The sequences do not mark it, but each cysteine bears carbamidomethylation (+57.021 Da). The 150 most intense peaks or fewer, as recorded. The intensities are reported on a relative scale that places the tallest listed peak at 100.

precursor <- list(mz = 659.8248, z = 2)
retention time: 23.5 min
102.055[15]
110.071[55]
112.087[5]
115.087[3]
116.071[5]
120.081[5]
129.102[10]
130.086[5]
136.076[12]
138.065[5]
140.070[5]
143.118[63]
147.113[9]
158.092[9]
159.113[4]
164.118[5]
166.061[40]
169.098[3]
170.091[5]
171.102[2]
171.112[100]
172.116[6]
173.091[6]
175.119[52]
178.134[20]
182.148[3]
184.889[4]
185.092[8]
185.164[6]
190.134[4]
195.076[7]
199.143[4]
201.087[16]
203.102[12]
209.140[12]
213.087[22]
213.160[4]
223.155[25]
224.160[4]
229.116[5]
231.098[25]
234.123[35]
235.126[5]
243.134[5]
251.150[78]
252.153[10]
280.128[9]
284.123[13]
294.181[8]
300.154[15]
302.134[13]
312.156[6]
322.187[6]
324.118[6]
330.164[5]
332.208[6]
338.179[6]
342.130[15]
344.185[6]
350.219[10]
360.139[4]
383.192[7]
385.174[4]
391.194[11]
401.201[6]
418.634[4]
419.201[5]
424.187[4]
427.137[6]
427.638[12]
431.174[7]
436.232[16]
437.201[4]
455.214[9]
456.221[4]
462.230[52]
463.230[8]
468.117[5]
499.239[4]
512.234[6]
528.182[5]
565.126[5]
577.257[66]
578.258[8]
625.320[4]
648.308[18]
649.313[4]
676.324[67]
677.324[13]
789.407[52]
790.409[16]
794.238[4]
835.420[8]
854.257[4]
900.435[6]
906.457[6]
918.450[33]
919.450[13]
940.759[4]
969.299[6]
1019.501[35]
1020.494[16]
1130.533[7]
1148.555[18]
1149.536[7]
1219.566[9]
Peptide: VAETELVDASER (confidence 99%)
Modified residues: none
Theoretical neutral mass: 1317.6412 Da
Error: -4.7 ppm
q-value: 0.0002
Explained peaks:
- E immonium, 102.055
- R-NH3 immonium, 112.087
- a2, 143.118
- y1-NH3, 158.092
- b2, 171.112
- b2 13C, 172.116
- int(AE-CO), 173.091
- y1, 175.119
- int(LV-CO), 185.164
- int(AE), 201.087
- int(ET-CO), 203.102
- int(ET-H2O), 213.087
- int(LV), 213.160
- int(ET), 231.098
- int(EL), 243.134
- int(AET-H2O), 284.123
- b3, 300.154
- int(AET), 302.134
- int(ETE-H2O), 342.130
- int(ETE), 360.139
- b4-H2O, 383.192
- y3, 391.194
- b4, 401.201
- int(AETE), 431.174
- y4, 462.230
- y4 13C, 463.230
- b5-H2O, 512.234
- y5, 577.257
- y5 13C, 578.258
- b6-H2O, 625.320
- y6, 676.324
- y6 13C, 677.324
- y7, 789.407
- y7 13C, 790.409
- y8-H2O, 900.435
- y8, 918.450
- y8 13C, 919.450
- y9, 1019.501
- y10-H2O, 1130.533
- y10, 1148.555
- y11, 1219.566

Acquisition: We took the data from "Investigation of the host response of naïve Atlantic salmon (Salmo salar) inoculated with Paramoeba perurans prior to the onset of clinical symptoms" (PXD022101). Taxon: Salmo salar. Sample conditions: material: blood serum. Proteins were digested with trypsin. Note that the data were acquired on Q Exactive with HCD fragmentation.